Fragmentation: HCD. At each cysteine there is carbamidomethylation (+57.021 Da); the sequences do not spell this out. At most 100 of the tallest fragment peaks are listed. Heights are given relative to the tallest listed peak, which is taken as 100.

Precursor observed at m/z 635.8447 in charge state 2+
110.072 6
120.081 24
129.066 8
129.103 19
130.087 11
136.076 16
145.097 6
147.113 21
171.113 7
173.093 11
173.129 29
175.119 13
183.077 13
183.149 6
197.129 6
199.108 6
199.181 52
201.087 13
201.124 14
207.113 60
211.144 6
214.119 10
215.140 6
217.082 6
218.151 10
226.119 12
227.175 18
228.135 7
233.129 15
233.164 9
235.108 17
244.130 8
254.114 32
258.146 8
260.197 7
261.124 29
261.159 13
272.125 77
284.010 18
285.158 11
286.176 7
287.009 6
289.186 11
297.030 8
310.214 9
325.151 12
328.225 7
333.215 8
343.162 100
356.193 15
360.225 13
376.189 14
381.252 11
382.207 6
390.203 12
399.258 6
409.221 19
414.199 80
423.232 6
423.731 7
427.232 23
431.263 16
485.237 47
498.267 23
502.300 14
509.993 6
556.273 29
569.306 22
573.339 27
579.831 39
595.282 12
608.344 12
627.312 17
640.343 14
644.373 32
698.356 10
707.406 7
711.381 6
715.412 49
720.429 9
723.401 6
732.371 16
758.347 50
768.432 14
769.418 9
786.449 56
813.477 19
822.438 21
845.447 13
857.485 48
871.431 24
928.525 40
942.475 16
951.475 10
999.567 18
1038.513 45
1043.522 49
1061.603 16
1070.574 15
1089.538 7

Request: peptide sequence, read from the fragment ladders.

Given a precursor m/z of 635.8447 and a charge of 2+, the neutral mass equals 1269.675 Da.

The y series is read from the C-terminus and starts from water plus a proton (19.018):
y1 147.113: +128.095 = K
y2 218.151: +71.038 = A
y3 289.186: +71.035 = A
y4 360.225: +71.039 = A
y5 431.263: +71.038 = A
y6 502.300: +71.037 = A
y7 573.339: +71.039 = A
y8 644.373: +71.034 = A
y9 715.412: +71.039 = A
y10 786.449: +71.037 = A
y11 857.485: +71.036 = A
y12 928.525: +71.040 = A
y13 999.567: +71.042 = A
Between the last y ion and the whole peptide (MH+): 271.12 = a gap, perhaps D + R

Beginning at a proton (1.007), read the b ions from the N-terminus:
b2 201.087: +200.080 = a gap, perhaps A + E
b3 272.125: +71.038 = A
b4 343.162: +71.037 = A
b5 414.199: +71.037 = A
b6 485.237: +71.038 = A
b7 556.273: +71.036 = A
b8 627.312: +71.039 = A
b9 698.356: +71.044 = A

The steps fix [200.080 Da]AAAAAAAAAAAAAK, where a mass stands for residues that they leave open.

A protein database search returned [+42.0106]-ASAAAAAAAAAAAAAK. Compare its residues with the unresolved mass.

200.080: [+42.0106]-AS, 200.080 by calculation
The whole peptide comes to 1269.668 Da, against 1269.675 measured.

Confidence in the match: 99%
Fragment assignments: 147.113 y_1 +K | 218.151 y_2 +A | 289.186 y_3 +A | 360.225 y_4 +A | 431.263 y_5 +A | 502.300 y_6 +A | 573.339 y_7 +A | 644.373 y_8 +A | 715.412 y_9 +A | 786.449 y_10 +A | 857.485 y_11 +A | 928.525 y_12 +A | 999.567 y_13 +A | 201.087 b_2 +[+42.0106]-AS | 272.125 b_3 +A | 343.162 b_4 +A | 414.199 b_5 +A | 485.237 b_6 +A | 556.273 b_7 +A | 627.312 b_8 +A | 698.356 b_9 +A | 129.103 y_1-18 | 130.087 y_1-17 | 201.124 y_2-17 | 769.418 y_10-17 | 183.077 b_2-18 | 254.114 b_3-18 | 325.151 b_4-18 | 173.093 a_2 | 244.130 a_3 | 214.119 int(AAA) | 285.158 int(AAAA)
Likely also present: SFSEDVFQSVK (2+, m/z 636.81): 235.108 b_2 | 333.215 y_3 | 608.344 y_5 | 707.406 y_6 | 822.438 y_7 | 951.475 y_8 | 1038.513 y_9